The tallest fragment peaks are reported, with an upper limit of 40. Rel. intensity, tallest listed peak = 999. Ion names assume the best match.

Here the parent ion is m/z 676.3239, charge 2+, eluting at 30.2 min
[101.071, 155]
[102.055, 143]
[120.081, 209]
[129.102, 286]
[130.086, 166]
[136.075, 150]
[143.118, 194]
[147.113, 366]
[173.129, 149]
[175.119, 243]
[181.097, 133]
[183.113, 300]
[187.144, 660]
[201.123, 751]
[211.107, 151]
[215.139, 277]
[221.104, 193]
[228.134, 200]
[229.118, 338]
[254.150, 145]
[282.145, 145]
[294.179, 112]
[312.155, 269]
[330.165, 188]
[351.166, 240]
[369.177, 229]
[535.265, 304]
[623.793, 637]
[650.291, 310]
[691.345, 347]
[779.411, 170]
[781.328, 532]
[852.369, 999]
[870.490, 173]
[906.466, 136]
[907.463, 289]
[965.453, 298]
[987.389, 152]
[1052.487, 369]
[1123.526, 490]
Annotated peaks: y1 +R at 175.119 | y4 +SLC[Carbamidomethyl] at 535.265 | y5 +D at 650.291 | y6 +M at 781.328 | y7 +A at 852.369 | y8 +L at 965.453 | y9 +S at 1052.487 | y10 +A at 1123.526 | b2 +EV at 229.118 | b2-H2O at 211.107 | b3-H2O at 282.145 | b4-H2O at 369.177 | a1 at 102.055 | a2 at 201.123
Best match: EVASLAMDSLC[Carbamidomethyl]R
Confidence in the match: firm
Modified residues: carbamidomethylation on C11 | Molecular formula: C54H94N16O20S2 | Monoisotopic mass: 1350.6272 Da | Error: +4.5 ppm | Cleavages seen: 8 of 11 | From protein: Protoporphyrinogen oxidase (PPOX, P50336) | Position in protein: 157-168 | Organism: Homo sapiens

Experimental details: The sample is from Homo sapiens. Sample conditions: run type: fraction series; strain: Hep3B; material: cells; health: hepatocellular carcinoma; method: Q Exactive, data-dependent LC-MS/MS; fraction: fraction 4. Fragmentation by HCD.